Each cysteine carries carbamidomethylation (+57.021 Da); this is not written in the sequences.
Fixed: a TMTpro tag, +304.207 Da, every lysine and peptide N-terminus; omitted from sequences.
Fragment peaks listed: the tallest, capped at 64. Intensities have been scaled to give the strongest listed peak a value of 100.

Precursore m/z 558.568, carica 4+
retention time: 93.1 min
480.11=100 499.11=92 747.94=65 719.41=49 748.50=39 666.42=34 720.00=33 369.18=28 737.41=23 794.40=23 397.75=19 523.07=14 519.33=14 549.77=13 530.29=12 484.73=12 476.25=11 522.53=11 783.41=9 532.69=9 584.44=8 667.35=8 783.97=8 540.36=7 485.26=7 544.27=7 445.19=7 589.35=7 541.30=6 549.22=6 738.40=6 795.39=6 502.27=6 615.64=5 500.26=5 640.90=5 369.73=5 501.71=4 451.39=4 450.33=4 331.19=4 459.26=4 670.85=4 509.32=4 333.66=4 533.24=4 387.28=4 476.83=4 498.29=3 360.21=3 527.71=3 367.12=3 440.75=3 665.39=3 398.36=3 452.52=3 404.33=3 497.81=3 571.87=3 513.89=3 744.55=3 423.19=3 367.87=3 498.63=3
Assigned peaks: 369.18 [y3-18 or b4^2+] | 387.28 [y3] | 404.33 [b1] | 476.25 [y8^2+] | 480.11 [y12^3+] | 499.11 [y13^3+] | 519.33 [b2] | 532.69 [y9^2+] | 584.44 [b8^2+] | 666.42 [b3] | 667.35 [b3 M+1] | 719.41 [y12^2+] | 737.41 [b4] | 738.40 [b4 M+1] | 747.94 [y13^2+] | 783.41 [y14^2+] | 794.40 [b5] | 795.39 [b5 M+1]
Leading candidate: VDFAGPYLLAHQDLLVR
Match confidence: 0.99
Also possible: none close
Formula: C98[13C]7H164N24[15N]2O27
Cleavages seen: 8 of 16
From protein: Glutamate-binding protein of ABC transporter system (KY5_5909c, A0A291QHD0)
Protein positions: 116-132
Taxon: Streptomyces formicae
Order not shown by the fragments: P6-L8, A10-L14, L15-R17

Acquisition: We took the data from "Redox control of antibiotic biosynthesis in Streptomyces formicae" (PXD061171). The sample analysed here came from Streptomyces formicae. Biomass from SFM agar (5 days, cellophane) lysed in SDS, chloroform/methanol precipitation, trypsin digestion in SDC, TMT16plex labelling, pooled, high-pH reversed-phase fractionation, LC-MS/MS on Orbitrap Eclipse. Recorded for this sample: material: whole-cell biomass; medium: SFM agar; time: 5 days growth. Proteins were cut into peptides with trypsin. Acquired on Orbitrap Eclipse with CID. Low-resolution MS/MS; allow 0.5 m/z on fragment masses.